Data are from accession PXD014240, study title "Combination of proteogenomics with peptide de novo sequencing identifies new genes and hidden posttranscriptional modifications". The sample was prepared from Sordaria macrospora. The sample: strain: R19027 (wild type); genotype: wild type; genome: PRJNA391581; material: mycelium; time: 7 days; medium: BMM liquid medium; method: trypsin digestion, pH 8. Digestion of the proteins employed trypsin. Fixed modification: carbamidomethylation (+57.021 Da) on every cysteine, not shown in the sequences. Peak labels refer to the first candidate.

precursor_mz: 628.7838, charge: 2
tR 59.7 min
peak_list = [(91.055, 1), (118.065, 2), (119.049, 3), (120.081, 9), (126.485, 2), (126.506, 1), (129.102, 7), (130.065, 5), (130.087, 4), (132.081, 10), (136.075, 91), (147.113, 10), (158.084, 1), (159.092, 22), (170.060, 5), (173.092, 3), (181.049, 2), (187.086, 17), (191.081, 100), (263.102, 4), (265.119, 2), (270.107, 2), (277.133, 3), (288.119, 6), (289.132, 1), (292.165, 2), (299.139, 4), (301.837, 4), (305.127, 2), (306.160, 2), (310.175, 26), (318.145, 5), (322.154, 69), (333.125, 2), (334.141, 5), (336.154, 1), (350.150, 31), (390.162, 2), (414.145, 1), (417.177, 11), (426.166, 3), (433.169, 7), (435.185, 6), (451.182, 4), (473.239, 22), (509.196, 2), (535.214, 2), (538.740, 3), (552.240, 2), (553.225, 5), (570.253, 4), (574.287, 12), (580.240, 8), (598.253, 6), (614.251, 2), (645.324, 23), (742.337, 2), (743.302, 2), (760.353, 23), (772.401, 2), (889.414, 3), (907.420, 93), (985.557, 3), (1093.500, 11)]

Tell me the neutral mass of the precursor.
The neutral mass is 1255.553 Da, from (m/z − 1.00728) × 2.

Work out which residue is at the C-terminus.
Lysine, written K.

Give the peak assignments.
m/z 147.113: y1
m/z 310.175: y2
m/z 473.239: y3
m/z 574.287: y4
m/z 645.324: y5
m/z 760.353: y6
m/z 907.420: y7
m/z 1093.500: y8
m/z 350.150: b2
m/z 129.102: y1-H2O
m/z 130.087: y1-NH3
m/z 292.165: y2-H2O
m/z 742.337: y6-H2O
m/z 889.414: y7-H2O
m/z 538.740: y8-NH3 2+
m/z 322.154: a2
m/z 173.092: internal AT
m/z 263.102: internal FD
m/z 265.119: internal TY
m/z 270.107: internal DAT-H2O
m/z 288.119: internal DAT
m/z 318.145: internal ATY-H2O
m/z 334.141: internal FDA
m/z 336.154: internal ATY
m/z 435.185: internal FDAT
m/z 451.182: internal DATY
m/z 120.081: F immonium
m/z 136.075: Y immonium
m/z 159.092: W immonium

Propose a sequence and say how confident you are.
YWFDATYYK (prob. 99%)